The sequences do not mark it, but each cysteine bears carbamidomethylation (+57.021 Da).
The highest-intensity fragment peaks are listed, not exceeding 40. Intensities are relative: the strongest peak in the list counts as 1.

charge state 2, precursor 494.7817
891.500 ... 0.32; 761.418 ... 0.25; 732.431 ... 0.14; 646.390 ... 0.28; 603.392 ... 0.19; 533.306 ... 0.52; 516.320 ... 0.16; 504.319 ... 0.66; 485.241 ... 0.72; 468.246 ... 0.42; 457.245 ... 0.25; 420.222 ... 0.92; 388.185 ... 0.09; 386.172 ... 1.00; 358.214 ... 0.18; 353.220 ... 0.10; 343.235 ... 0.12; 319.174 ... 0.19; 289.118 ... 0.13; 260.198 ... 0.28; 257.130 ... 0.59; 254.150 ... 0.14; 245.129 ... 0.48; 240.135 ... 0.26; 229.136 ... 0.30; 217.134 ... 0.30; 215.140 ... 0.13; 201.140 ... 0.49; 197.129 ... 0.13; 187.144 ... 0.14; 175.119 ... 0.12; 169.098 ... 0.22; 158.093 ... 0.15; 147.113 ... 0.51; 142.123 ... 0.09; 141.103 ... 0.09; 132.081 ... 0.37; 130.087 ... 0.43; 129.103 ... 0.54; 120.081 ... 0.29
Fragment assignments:
147.113 y1 +K
260.198 y2 +L
504.319 y4 +PF
603.392 y5 +V
129.103 y1-H2O
130.087 y1-NH3
358.214 int PFL
120.081 imm. F
Proposed peptides:
1) PCKVPFLK 90%
Modified residues: only the fixed ones; Formula: C47H77N11O10S; Calculated mass: 987.5576 Da; Precursor error: -8.8 ppm; Matched intensity: 24%; Residues the ladder does not order: P1-K3, P5-F6

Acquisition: The sample is from Homo sapiens. Sample details: method: Q Exactive, LC-MS/MS. The digestion used trypsin. Fragmentation mode: HCD.